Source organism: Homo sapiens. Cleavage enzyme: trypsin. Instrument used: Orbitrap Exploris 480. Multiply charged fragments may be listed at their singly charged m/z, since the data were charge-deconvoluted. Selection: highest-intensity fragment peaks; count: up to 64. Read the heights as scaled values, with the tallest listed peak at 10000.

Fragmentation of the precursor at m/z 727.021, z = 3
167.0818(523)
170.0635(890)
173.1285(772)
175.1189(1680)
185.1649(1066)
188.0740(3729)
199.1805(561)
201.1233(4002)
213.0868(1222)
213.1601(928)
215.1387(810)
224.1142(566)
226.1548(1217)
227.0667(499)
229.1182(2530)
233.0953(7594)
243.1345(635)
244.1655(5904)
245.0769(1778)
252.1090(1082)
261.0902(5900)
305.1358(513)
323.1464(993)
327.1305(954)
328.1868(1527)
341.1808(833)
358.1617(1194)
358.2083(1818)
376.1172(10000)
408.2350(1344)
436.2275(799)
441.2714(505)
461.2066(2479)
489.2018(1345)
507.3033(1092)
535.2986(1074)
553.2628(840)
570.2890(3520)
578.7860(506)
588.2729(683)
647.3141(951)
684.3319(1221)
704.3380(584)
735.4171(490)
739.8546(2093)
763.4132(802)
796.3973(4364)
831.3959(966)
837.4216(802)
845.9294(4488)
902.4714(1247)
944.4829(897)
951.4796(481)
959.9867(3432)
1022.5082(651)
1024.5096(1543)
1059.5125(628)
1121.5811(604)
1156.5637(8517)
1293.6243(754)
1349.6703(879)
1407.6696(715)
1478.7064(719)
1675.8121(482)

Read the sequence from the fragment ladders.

Given a precursor m/z of 727.021 and a charge of 3+, the neutral mass equals 2178.041 Da.

For the y series, read from the C-terminus and start from water plus a proton (19.018):
y2 244.1655: +225.1477 = maybe K + P; order not shown
y3 358.2083: +114.0428 = N
y5 570.2890: +212.0807 = maybe D + P; order not shown
y6 684.3319: +114.0429 = N
y7 831.3959: +147.0640 = F
y8 944.4829: +113.0870 = L/I
y9 1059.5125: +115.0296 = D
y10 1156.5637: +97.0512 = P
y11 1293.6243: +137.0606 = H
y12 1407.6696: +114.0453 = N
y13 1478.7064: +71.0368 = A
What is left from the last y ion to MH+: 700.34 = an open gap

The b ladder begins at 1.007 (a proton) and is read from the N-terminus:
b2 261.0902: +260.0829 = maybe E + M; order not shown
b3 376.1172: +115.0270 = D
b4 489.2018: +113.0846 = L/I
b5 588.2729: +99.0711 = V

Given the precursor mass, the b ion at 588.2729 and the y ion at 1478.7064 break bonds that are 113.08 apart: L/I

These steps get as far as (260.0829 Da)DLVLANHPDLFN(212.0807 Da)N(225.1477 Da), leaving the gaps open. L = Leu or Ile.

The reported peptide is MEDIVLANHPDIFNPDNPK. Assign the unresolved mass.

260.0829 = ME (calculated 260.083)
212.0807 = PD (calculated 212.080)
225.1477 = PK (calculated 225.148)
Peptide mass: 2178.042 Da (calculated).

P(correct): 99%
Fragment assignments: 185.1649 int IV-CO | 201.1233 int DI-CO | 213.0868 int PD | 213.1601 int IV | 224.1142 int NH-CO | 226.1548 y2-H2O | 227.0667 int ED-H2O | 229.1182 int DI | 233.0953 a2 | 244.1655 y2 | 245.0769 int ED | 252.1090 int NH | 261.0902 b2 | 323.1464 int ANH | 327.1305 int NPD | 328.1868 int DIV | 341.1808 y3-NH3 | 358.1617 int EDI | 358.2083 y3 | 376.1172 b3 | 436.2275 int LANH | 441.2714 int DIVL | 461.2066 a4 | 489.2018 b4 | 553.2628 y5-NH3 | 570.2890 y5 | 578.7860 y10++ | 588.2729 b5 | 647.3141 y11++ | 684.3319 y6 | 704.3380 y12++ | 739.8546 y13++ | 796.3973 y14++ | 831.3959 y7 | 837.4216 y15-NH3++ | 845.9294 y15++ | 902.4714 y16++ | 944.4829 y8 | 951.4796 y17-NH3++ | 959.9867 y17++ | 1024.5096 y18++ | 1059.5125 y9 | 1156.5637 y10 | 1293.6243 y11 | 1407.6696 y12 | 1478.7064 y13